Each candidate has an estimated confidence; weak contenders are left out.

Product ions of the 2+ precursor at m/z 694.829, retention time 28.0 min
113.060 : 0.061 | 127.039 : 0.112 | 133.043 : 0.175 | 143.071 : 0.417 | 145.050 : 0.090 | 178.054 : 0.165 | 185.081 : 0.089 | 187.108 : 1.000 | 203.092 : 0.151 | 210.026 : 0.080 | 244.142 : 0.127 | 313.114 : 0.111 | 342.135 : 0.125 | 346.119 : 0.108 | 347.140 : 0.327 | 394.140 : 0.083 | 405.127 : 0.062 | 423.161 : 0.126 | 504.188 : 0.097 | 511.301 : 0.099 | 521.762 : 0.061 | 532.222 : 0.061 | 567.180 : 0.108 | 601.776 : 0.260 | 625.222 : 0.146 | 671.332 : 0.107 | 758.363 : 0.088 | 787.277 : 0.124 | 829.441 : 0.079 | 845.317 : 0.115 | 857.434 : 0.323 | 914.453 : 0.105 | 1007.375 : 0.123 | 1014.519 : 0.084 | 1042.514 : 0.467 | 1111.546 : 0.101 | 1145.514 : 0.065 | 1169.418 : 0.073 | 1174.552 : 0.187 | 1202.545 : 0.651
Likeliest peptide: RSPGLC[Carbamidomethyl]SVGQC[Carbamidomethyl]PA
Assignment confidence: 0.99
PTMs: carbamidomethylation on C6 and carbamidomethylation on C11
Chemical formula: C55H93N19O19S2
Theoretical neutral mass: 1387.6337 Da
Intensity explained: 63%
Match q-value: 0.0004
Assigned peaks: imm. C(cam) 133.04 | y2 187.11 | b2 244.14 | int. GQC[Carbamidomethyl] 346.12 | y3 347.14 | b5 511.30 | b10(2+) 521.76 | y5 532.22 | b11(2+) 601.78 | b6 671.33 | b7 758.36 | a8 829.44 | b8 857.43 | b9 914.45 | a10 1014.52 | b10 1042.51 | y11 1145.51 | a11 1174.55 | b11 1202.55

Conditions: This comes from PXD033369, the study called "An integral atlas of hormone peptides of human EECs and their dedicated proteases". The sample was taken from Homo sapiens. Lysates: urea lysis, methanol/chloroform peptide extraction; supernatants acidified. Reduction/alkylation, Oasis HLB SPE. Nano-LC C18 (Poroshell 50 cm), 95 min gradient, Orbitrap Exploris 480 DDA, stepped HCD. No protease step here; the peptides were measured undigested. Data acquired on Orbitrap Exploris 480.